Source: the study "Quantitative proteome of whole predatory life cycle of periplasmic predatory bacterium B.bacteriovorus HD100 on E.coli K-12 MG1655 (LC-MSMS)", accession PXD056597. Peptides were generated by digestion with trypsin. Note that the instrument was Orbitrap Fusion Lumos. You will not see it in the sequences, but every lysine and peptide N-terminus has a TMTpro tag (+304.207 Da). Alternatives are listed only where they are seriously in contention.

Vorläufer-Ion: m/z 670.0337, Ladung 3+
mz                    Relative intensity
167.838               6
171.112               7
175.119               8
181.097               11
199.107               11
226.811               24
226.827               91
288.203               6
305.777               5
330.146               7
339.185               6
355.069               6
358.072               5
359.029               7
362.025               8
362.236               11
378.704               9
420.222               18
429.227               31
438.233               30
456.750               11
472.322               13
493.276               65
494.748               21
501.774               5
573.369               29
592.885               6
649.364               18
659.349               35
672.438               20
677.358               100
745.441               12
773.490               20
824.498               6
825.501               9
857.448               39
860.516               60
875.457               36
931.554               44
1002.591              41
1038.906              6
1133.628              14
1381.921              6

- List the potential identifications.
  1. GMPSPTMAASTVTALLR 99%

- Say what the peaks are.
  677.358 [b4]; 493.276 [b2]; 860.516 [y8]; 931.554 [y9]; 1002.591 [y10]; 857.448 [b6-18]; 875.457 [b6]; 659.349 [b4-18]; 573.369 [y5]; 773.490 [y7]; 672.438 [y6]; 649.364 [a4]; 1133.628 [y11]; 472.322 [y4]; 199.107 [internal PT]; 181.097 [internal PT-18]; 362.236 [b1]; 175.119 [y1]; 171.112 [internal PT-28]; 330.146 [internal PTM]; 288.203 [y2]

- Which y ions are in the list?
  y1, y2, y4, y5, y6, y7, y8, y9, y10 and y11.

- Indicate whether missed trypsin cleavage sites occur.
  No site was missed.

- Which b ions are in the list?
  b1, b2, b4 and b6.

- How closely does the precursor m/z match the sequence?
  The mass error is -1.2 ppm, as the calculated m/z is 670.0345.